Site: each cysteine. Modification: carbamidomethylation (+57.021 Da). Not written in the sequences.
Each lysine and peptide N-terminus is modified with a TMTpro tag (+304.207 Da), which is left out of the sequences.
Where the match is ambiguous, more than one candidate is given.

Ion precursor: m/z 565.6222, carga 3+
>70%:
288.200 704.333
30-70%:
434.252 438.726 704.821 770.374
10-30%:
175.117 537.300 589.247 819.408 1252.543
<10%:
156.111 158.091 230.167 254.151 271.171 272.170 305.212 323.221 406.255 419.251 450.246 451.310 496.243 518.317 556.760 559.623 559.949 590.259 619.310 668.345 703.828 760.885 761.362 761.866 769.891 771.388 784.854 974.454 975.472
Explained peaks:
175.117  y1
288.200  y2
619.310  y5
438.726  y7^2+
496.243  y8^2+
419.251  b1
518.317  b2
819.408  b5
704.333  b10^2+
760.885  b11^2+
158.091  y1-NH3
271.171  y2-NH3
974.454  y8-NH3
559.623  prec-H2O^3+
559.949  prec-NH3^3+
305.212  tag ion
Interpretation: NVADDTRSEDLR (0.99)
Mods: only the fixed ones
Calculated monoisotopic mass: 1693.8556 Da
Share of listed intensity explained: 58%
Precursor neutral mass: 1693.845 Da
Residues the ladder does not order: A3-D4, T6-R7, S8-D10

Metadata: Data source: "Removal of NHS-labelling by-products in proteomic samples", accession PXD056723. Organisms in this study: Homo sapiens and Bos taurus. Sample conditions: strain: Expi293; material: cell line tryptic peptides; treatment: Tris quench. Enzyme: trypsin. The mass spectrometer used was Orbitrap Ascend, with HCD as the fragmentation method.